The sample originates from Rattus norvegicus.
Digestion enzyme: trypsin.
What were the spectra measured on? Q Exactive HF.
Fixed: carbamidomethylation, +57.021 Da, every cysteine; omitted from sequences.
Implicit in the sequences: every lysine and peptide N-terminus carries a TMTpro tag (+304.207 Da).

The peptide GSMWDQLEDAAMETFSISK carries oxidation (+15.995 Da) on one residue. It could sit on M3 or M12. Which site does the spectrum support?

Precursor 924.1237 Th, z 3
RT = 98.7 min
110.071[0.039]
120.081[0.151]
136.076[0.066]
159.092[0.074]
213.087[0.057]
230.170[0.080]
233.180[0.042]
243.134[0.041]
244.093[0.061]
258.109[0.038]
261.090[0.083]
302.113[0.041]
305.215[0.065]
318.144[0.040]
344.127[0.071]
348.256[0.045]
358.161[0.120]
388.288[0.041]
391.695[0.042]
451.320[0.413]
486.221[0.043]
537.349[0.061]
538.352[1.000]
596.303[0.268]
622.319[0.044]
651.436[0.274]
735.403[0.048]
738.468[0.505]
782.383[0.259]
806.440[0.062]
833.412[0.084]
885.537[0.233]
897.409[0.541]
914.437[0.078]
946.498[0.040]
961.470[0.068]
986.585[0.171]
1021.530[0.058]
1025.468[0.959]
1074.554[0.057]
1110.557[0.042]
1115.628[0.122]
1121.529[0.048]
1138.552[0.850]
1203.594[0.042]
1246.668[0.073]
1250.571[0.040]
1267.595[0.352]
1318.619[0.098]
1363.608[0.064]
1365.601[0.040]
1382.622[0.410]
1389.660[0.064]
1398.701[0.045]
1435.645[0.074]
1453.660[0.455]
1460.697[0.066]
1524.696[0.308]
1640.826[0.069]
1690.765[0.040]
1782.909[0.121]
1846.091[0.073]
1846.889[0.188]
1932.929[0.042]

Ion(s) b5 at 897.409, b6 at 1025.468 and b7 at 1138.552: match for M3, no match for M12. Modified at M3: GSM(ox)WDQLEDAAMETFSISK.

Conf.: 99%
Peak assignments:
- 120.08: F immonium
- 159.09: W immonium
- 243.13: LE internal
- 244.09: DQ internal
- 258.11: DAA internal
- 261.09: ME internal
- 302.11: WD internal
- 305.22: intact tag
- 358.16: LED internal
- 451.32: y1
- 486.22: DQLE internal
- 538.35: y2
- 596.30: b3
- 651.44: y3
- 738.47: y4
- 782.38: b4
- 833.41: b5-CH4SO
- 885.54: y5
- 897.41: b5
- 961.47: b6-CH4SO
- 986.59: y6
- 1025.47: b6
- 1074.55: b7-CH4SO
- 1110.56: a7
- 1115.63: y7
- 1121.53: b7-NH3
- 1138.55: b7
- 1203.59: b8-CH4SO
- 1246.67: y8
- 1250.57: b8-NH3
- 1267.60: b8
- 1318.62: b9-CH4SO
- 1365.60: b9-NH3
- 1382.62: b9
- 1389.66: b10-CH4SO
- 1435.65: b10-H2O
- 1453.66: b10
- 1460.70: b11-CH4SO
- 1524.70: b11